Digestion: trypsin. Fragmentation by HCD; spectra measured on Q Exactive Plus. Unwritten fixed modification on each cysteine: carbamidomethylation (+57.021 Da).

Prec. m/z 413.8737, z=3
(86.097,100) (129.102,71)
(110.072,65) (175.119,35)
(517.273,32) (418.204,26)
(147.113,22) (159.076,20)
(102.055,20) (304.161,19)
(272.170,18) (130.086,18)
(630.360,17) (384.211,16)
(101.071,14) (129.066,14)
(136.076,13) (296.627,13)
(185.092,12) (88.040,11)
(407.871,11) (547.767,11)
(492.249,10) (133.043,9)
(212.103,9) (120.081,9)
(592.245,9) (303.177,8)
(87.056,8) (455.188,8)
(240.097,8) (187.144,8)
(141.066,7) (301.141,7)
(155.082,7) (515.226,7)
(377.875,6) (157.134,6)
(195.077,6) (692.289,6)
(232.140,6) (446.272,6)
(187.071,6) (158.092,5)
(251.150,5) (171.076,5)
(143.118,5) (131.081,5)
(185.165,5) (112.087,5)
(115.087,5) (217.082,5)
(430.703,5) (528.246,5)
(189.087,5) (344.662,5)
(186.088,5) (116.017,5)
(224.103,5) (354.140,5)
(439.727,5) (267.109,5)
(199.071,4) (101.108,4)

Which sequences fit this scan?
1. QQSEHLVNER [0.99]

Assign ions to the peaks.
{"imm. L/I": 86.097, "imm. H": 110.072, "y1": 175.119, "y4": 517.273, "y3": 418.204, "imm. E": 102.055, "y2": 304.161, "y5": 630.360, "y6++": 384.211, "a1": 101.071, "b5-H2O++": 296.627, "precursor-H2O+++": 407.871, "y9-NH3++": 547.767, "y8++": 492.249, "b5-H2O": 592.245, "imm. N": 87.056, "b4-H2O": 455.188, "b2-NH3": 240.097, "y1-NH3": 158.092, "internal-HL": 251.150, "imm. R-NH3": 112.087, "internal-SE": 217.082, "internal-SE-CO": 189.087, "internal-SEH": 354.140, "y7-H2O++": 439.727, "internal-EH": 267.109, "internal-SE-H2O": 199.071}

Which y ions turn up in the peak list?
y1, y2, y3, y4, y5, y6 and y8.

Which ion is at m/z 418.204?
The identity of the m/z 418.204 peak is y3: the last 3 residues (NER), charge 1+.

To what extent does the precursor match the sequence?
The m/z calculates to 413.8741, so the error is -0.9 ppm.